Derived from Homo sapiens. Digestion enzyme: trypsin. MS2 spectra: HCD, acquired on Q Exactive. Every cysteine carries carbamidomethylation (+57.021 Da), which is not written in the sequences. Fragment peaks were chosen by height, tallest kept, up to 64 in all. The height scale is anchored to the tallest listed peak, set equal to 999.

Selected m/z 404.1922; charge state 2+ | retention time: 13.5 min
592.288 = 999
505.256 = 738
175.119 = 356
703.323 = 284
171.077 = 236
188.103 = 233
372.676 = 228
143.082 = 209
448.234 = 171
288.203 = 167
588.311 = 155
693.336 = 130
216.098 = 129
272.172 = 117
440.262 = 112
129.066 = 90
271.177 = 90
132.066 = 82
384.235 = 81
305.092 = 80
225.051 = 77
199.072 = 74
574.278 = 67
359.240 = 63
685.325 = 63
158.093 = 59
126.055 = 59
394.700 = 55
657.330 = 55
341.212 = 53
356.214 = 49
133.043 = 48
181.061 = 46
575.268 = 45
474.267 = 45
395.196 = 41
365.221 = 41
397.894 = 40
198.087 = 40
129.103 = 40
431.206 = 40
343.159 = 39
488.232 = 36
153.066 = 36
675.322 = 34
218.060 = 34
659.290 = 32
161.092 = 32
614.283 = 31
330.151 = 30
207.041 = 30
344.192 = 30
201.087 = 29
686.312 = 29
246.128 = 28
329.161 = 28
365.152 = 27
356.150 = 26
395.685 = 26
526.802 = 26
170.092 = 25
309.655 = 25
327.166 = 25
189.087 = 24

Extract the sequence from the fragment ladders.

The 2+ precursor at m/z 404.1922 corresponds to a neutral mass of 806.370 Da.

From a start of water plus a proton (19.018), the y ions read from the C-terminal end:
y1 175.119: +156.101 = R
y2 288.203: +113.084 = L/I
y3 448.234: +160.031 = C(+57.02)
y4 505.256: +57.022 = G
y5 592.288: +87.032 = S
y6 693.336: +101.048 = T
How far from the last y ion to MH+? 114.04 = N

The matching sequence is NTSGCLR, which has a calculated mass of 806.370 Da. The masses do not tell L from I, so that choice is not read from the ladders.

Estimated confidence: 99%
Explained peaks:
133.043  immonium C(cam)
158.093  y1-NH3+
161.092  int(TS-CO)
171.077  int(TS-H2O)
175.119  y1+
188.103  a2+
189.087  int(TS)
198.087  b2-H2O+
199.072  b2-NH3+
216.098  b2+
218.060  int(GC)
271.177  y2-NH3+
288.203  y2+
305.092  int(SGC)
431.206  y3-NH3+
448.234  y3+
488.232  y4-NH3+
505.256  y4+
574.278  y5-H2O+
592.288  y5+
675.322  y6-H2O+
693.336  y6+